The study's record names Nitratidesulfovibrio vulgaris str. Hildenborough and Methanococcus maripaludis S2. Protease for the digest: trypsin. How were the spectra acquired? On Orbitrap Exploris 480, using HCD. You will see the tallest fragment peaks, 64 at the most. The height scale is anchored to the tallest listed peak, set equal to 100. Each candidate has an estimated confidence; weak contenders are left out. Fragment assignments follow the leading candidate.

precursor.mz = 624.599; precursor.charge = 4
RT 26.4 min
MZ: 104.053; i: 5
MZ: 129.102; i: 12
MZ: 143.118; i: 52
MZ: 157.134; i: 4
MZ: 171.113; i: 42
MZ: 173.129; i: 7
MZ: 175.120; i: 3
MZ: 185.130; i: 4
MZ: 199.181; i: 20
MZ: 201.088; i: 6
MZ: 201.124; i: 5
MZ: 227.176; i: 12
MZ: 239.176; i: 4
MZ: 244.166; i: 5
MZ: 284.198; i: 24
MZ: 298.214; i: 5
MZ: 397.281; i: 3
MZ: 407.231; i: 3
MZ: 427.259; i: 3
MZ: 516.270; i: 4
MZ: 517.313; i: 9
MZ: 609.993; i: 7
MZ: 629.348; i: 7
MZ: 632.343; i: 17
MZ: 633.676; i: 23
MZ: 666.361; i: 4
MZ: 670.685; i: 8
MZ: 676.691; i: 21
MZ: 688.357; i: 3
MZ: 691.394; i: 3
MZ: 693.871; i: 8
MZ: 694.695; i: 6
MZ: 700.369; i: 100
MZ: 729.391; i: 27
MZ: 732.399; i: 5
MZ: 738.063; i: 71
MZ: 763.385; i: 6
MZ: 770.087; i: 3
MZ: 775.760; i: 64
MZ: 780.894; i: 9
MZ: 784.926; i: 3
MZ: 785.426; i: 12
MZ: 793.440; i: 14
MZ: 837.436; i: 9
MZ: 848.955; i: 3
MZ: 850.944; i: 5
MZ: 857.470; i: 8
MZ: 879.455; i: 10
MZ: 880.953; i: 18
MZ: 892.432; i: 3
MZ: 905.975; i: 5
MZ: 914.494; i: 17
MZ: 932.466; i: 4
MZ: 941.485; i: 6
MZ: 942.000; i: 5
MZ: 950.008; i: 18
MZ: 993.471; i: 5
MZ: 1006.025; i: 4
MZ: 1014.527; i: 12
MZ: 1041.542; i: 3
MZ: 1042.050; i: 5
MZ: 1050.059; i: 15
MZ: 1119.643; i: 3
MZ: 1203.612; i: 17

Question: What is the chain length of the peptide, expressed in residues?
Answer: Residues: 24.

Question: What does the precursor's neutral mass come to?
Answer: 2494.367 Da, from (m/z − 1.00728) × 4.

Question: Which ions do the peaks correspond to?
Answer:
175.120 → y1+ +R
517.313 → y5+
632.343 → y6+ +D
516.270 → y10++
629.348 → y12++ +II
693.871 → y13++ +E
729.391 → y14++ +A
793.440 → y15++ +K
857.470 → y16++ +Q
914.494 → y17++ +N
609.993 → y17+++
950.008 → y18++ +A
633.676 → y18+++
1014.527 → y19++ +E
676.691 → y19+++
1050.059 → y20++ +A
700.369 → y20+++
738.063 → y21+++ +L
775.760 → y22+++ +L
171.113 → b2+ +AV
284.198 → b3+ +L
397.281 → b4+ +L
784.926 → y15-NH3++
848.955 → y16-NH3++
905.975 → y17-NH3++
1006.025 → y19-NH3++
1041.542 → y20-NH3++
143.118 → a2+
157.134 → internal-LA-CO
185.130 → internal-LA
199.181 → internal-LL-CO
201.088 → internal-AE
227.176 → internal-LL
298.214 → internal-LLA
427.259 → internal-LLAE
1042.050 → y20-NH3++ iso1

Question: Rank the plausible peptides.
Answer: AVLLAEANQKAEIIRGEGDAVATR
Certainty: 99%
Also possible: none
Probably co-isolated: LSINDKPITEMPQYPK, charge 3, m/z 625.33; its peaks: b2+ 201.124, y2+ 244.166, y3+ 407.231, y6+ 763.385, y7+ 892.432, y8+ 993.471, y10+ 1203.612